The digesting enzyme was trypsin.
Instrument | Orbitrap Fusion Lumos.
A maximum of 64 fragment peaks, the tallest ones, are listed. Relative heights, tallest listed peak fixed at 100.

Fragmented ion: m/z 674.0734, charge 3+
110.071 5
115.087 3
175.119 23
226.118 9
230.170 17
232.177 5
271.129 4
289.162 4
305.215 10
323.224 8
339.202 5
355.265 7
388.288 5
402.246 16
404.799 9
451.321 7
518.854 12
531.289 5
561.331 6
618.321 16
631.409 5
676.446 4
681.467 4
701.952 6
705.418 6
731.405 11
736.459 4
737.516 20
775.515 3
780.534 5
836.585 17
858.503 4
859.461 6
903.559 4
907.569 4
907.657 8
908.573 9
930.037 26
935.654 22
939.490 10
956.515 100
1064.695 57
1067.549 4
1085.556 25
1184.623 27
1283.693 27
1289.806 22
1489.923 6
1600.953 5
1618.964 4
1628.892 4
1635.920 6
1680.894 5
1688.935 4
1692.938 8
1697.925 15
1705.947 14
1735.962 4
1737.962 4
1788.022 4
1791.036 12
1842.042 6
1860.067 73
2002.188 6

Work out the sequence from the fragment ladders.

For the precursor at m/z 674.0734 in charge state 3+, the neutral mass is 2019.198 Da.

y ions read from the C-terminal end; the starting point is water plus a proton (19.018):
y1 175.119: +156.101 = R
y2 289.162: +114.043 = N
y3 402.246: +113.084 = L/I
y4 531.289: +129.043 = E
y5 618.321: +87.032 = S
y6 731.405: +113.084 = L/I
y7 859.461: +128.056 = Q
y8 956.515: +97.054 = P
y9 1085.556: +129.041 = E
y10 1184.623: +99.067 = V
y11 1283.693: +99.070 = V
Interval from the last y ion to the full peptide (MH+): 736.51 = K(+304.21) with the terminal +304.21

Take a proton (1.007) as the start and read the b series from the N-terminus:
b1 737.516: +736.509 = K(+304.21) with the terminal +304.21
b2 836.585: +99.069 = V
b3 935.654: +99.069 = V
b4 1064.695: +129.041 = E
b6 1289.806: +225.111 = possibly P + Q (order not shown)
b8 1489.923: +200.117 = possibly L/I + S, or T + V (order not shown)
b9 1618.964: +129.041 = E
Last b -> MH+ - H2O (whole peptide): 383.23 = a stretch that the mass alone does not identify

The peptide comes out as [TMTpro]-K[TMTpro]VVEPQISELNR, calculated mass 2019.197 Da. The ladders do not distinguish L from I.

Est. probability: 99%
Peak labels: y1 (175.119), internal PQ (226.118), y2 (289.162), tag ion (305.215), internal PQI (339.202), y3 (402.246), y4 (531.289), y5 (618.321), b7++ (701.952), y6 (731.405), b8-H2O++ (736.459), b1 (737.516), b2 (836.585), y7 (859.461), a3 (907.657), b3 (935.654), y8-NH3 (939.490), y8 (956.515), b4 (1064.695), y9-H2O (1067.549), y9 (1085.556), y10 (1184.623), y11 (1283.693), b6 (1289.806), b8 (1489.923), b9-H2O (1600.953), b9 (1618.964)